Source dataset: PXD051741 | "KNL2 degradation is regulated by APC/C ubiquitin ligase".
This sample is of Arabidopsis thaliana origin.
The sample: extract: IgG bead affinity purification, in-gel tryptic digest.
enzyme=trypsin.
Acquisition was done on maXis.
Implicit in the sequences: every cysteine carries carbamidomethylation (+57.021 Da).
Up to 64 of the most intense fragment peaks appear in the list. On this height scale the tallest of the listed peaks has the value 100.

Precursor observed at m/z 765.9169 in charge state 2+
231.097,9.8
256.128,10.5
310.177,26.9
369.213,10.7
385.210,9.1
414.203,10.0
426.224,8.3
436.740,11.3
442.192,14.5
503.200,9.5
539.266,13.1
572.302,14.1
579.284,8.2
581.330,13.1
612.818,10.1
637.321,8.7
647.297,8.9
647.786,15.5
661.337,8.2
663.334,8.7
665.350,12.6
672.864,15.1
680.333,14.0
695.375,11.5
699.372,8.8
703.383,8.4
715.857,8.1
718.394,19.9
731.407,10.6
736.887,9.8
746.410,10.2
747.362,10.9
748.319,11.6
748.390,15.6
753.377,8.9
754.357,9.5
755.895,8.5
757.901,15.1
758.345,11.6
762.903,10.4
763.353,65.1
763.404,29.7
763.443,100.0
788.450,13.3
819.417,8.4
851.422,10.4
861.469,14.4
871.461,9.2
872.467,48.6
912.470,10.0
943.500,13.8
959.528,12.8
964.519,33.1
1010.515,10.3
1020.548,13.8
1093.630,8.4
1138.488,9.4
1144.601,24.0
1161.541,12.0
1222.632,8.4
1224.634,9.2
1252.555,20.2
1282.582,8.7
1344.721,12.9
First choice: SVSIGQQIHGYTIK (fairly high, 90%)
PTMs: none; Chemical formula: C68H111N19O21; Intensity explained: 12%; Backbone bonds with an ion: 4 of 13; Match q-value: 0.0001; Precursor neutral mass: 1529.819 Da; Order not shown by the fragments: S1-V2, S3-I4, G5-Q6, Q7-H9, G10-K14
Peak annotations:
581.330	y5
959.528	y8 +QIH
1144.601	y10 +GQ
1344.721	y12 +SI
672.864	y12++
572.302	b6
256.128	b3-H2O
369.213	b4-H2O